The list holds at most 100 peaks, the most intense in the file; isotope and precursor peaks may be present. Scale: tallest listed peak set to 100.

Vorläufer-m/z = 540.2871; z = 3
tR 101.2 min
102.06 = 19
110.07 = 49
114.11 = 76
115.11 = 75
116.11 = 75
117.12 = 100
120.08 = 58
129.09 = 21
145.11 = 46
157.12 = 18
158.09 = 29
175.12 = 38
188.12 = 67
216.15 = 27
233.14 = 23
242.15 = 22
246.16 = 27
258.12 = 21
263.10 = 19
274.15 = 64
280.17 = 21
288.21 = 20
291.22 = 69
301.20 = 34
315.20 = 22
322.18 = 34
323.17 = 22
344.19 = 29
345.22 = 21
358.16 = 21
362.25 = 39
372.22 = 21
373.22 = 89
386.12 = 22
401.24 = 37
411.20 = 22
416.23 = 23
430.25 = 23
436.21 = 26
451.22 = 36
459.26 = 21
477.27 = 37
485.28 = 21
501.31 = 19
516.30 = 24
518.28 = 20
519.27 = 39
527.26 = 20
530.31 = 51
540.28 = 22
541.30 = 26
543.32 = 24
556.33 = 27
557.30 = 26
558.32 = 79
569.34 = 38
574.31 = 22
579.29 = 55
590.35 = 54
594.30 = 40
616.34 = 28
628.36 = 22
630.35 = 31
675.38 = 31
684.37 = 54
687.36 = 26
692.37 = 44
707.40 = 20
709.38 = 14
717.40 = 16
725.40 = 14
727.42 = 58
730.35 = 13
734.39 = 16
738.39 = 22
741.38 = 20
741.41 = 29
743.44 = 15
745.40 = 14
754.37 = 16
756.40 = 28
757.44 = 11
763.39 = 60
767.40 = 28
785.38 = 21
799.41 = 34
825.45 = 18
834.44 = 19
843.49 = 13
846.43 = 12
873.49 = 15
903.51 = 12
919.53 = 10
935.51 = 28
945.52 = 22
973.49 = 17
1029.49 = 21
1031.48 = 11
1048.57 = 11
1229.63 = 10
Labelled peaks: tag reporter (114.11), tag reporter (115.11), tag reporter (116.11), tag reporter (117.12), immonium F (120.08), y1-NH3 (158.09), y1 (175.12), a1 (246.16), b1 (274.15), y2 (322.18), b2 (373.22), b4 (569.34), y4 (579.29), b5 (684.37), y5 (692.37), y6-H2O (745.40), y6 (763.39), b6-H2O (767.40), y7 (834.44), y8 (935.51), y11-NH3 (1229.63)
Peptide: [+144.1021]-EVPVDTAALQEFR
Probability: 0.99
Modified residues: an iTRAQ 4-plex tag on the N-terminus; Precursor error: -5.5 ppm; Matched intensity: 33%; Organism: Acidithiobacillus ferrooxidans

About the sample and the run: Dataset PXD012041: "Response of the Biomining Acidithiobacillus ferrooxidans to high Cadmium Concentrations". Taxonomy: Acidithiobacillus ferrooxidans ATCC 53993. Recorded for this sample: strain: ATCC 53993; material: cells; itraq mix: control (114), adapted to 100 mM CdSO4 (115), 60 min shock in 75 mM CdSO4 (116). Protein digestion was performed with trypsin. Acquisition was done on TripleTOF 5600.